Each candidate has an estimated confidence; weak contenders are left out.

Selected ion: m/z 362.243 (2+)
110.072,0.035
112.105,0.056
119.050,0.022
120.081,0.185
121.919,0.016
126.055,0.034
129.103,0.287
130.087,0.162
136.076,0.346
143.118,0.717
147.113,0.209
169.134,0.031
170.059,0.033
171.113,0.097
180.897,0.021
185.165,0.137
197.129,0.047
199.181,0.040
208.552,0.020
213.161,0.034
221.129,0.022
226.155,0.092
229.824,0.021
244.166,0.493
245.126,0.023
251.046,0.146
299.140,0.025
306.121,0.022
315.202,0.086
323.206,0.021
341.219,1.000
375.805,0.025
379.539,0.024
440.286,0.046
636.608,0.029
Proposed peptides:
1. GIIVPPK	0.98
PTMs: none
Elemental formula: C35H62N8O8
Cleavages seen: 5 of 6
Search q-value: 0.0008
Order taken from the database: G1-I2
Matched peaks:
110.072,0.035 (?)
112.105,0.056 (?)
119.050,0.022 (?)
120.081,0.185 (?)
121.919,0.016 (?)
126.055,0.034 (?)
129.103,0.287 (y1-H2O)
130.087,0.162 (y1-NH3)
136.076,0.346 (?)
143.118,0.717 (a2)
147.113,0.209 (y1)
169.134,0.031 (int. VP-CO)
170.059,0.033 (?)
171.113,0.097 (b2)
180.897,0.021 (?)
185.165,0.137 (int. IV-CO)
197.129,0.047 (int. VP)
199.181,0.040 (?)
208.552,0.020 (?)
213.161,0.034 (int. IV)
221.129,0.022 (?)
226.155,0.092 (y2-H2O)
229.824,0.021 (?)
244.166,0.493 (y2)
245.126,0.023 (?)
251.046,0.146 (?)
299.140,0.025 (?)
306.121,0.022 (?)
315.202,0.086 (?)
323.206,0.021 (y3-H2O)
341.219,1.000 (y3)
375.805,0.025 (?)
379.539,0.024 (?)
440.286,0.046 (y4)
636.608,0.029 (?)

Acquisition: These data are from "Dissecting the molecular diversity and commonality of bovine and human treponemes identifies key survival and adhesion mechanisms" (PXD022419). The sample: organism: Treponema pedis; material: cell pellet. Proteolysis: trypsin. Acquisition instrument: Q Exactive.